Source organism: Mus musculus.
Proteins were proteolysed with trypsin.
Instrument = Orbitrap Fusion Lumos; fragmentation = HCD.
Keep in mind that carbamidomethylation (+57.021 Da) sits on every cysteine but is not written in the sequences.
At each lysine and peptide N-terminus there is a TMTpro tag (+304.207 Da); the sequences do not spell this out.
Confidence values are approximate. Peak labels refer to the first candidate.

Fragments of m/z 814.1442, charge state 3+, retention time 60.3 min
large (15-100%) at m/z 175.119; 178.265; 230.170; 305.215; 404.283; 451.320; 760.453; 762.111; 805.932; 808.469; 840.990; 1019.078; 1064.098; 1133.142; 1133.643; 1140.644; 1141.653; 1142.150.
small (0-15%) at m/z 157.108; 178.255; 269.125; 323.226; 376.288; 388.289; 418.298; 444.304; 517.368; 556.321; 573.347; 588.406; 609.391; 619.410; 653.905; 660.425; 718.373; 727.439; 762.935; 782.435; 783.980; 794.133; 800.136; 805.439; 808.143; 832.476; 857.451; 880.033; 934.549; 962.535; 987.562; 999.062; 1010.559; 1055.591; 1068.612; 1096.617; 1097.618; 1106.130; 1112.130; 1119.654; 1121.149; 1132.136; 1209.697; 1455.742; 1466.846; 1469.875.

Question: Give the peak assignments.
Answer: 175.12 (y1), 840.99 (y11 2+), 808.47 (prec-NH3 3+), 404.28 (b1), 760.45 (b5), 305.22 (intact tag), 1019.08 (y15 2+), 832.48 (y11-NH3 2+), 517.37 (b2), 376.29 (a1), 727.44 (b8 2+), 588.41 (b3), 573.35 (y4), 808.14 (prec-H2O 3+), 444.30 (y3), 783.98 (b9 2+), 1010.56 (y15-NH3 2+), 653.91 (b7 2+), 999.06 (b13 2+), 857.45 (y7-NH3), 987.56 (y8), 934.55 (b12 2+), 157.11 (y1-H2O), 556.32 (y4-NH3), 962.54 (y14 2+)

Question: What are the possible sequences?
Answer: VLAGDKNFITAEELRR
Certainty: secure, 99%
Lower-ranked matches: none found